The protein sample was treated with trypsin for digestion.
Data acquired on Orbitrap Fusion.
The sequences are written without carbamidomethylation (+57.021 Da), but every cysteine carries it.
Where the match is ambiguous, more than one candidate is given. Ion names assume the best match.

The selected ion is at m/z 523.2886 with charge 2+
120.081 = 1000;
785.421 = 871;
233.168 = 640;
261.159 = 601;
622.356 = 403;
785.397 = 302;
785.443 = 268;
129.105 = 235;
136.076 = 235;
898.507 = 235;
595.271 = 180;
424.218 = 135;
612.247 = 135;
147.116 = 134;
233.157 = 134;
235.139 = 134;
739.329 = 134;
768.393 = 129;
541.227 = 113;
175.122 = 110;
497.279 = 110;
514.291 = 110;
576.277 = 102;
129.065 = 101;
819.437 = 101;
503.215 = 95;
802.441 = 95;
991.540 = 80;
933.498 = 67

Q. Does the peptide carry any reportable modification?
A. None.

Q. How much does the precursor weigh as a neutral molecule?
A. It comes to 1044.563 Da, via (m/z − 1.00728) × 2.

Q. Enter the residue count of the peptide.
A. 8 residues in total.

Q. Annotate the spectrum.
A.
y5 622.356
y7 +LY 898.507
b2 +FL 261.159
b3 +Y 424.218
b6 +VYV 785.421
y6-NH3 768.393
a2 233.168
parent-H2O++ 514.291
F immonium 120.081
Y immonium 136.076

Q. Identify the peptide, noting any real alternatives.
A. FLYVYVNK
Certainty: 0.95
Runners-up: none found

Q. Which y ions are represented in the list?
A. y5 and y7.

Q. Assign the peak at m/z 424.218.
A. Ion b3 is the peak at m/z 424.218: the first 3 residues (FLY), charge 1+.